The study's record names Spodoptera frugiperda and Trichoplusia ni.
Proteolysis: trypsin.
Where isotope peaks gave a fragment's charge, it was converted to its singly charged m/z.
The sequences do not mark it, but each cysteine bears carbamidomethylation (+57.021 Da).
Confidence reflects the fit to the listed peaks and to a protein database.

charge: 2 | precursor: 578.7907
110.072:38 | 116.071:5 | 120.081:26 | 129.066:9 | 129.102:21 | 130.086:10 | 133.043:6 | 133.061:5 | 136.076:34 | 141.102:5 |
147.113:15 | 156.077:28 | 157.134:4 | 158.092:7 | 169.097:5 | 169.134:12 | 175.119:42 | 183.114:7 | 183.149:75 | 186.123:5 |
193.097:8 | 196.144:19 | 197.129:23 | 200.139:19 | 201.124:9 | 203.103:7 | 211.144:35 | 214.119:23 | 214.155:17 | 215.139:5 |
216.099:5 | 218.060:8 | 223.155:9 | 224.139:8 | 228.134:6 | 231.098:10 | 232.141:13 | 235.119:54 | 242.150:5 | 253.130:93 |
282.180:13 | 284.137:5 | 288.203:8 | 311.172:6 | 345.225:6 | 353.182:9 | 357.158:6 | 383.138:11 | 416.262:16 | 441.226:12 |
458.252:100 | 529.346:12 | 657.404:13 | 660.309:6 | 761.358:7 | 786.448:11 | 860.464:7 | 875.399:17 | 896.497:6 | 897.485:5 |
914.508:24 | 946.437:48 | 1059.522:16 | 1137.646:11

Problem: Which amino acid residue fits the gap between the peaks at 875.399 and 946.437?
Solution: The gap equals 71.038 and corresponds to alanine (A), which has a residue mass of 71.037.

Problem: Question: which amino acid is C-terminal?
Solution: Arginine (R)

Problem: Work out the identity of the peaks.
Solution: y1 at 175.12, y3 at 458.25, y5 at 660.31, y6 at 761.36, y7 at 875.40, y8 at 946.44, y9 at 1059.52, b2 at 211.14, b3 at 282.18, y1-NH3 at 158.09, y3-NH3 at 441.23, a2 at 183.15

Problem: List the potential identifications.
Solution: PLANTSDPWR
Match confidence: 99%
Alternatives: n/a

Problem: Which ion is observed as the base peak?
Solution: The peak at m/z 458.252 belongs to y3, i.e. the last 3 residues (PWR), charge 1+.

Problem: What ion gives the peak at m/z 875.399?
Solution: Peak at m/z 875.399, assigned y7: the last 7 residues (NTSDPWR), charge 1+.

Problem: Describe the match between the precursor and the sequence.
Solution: The expected m/z is 578.7909, making the error -0.4 ppm.

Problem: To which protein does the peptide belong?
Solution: Ribosomal protein S6 kinase (LOC118276245, A0A2H1VUA5, Spodoptera frugiperda), residues 2 to 11; the same sequence is also encoded elsewhere (other genes: 1).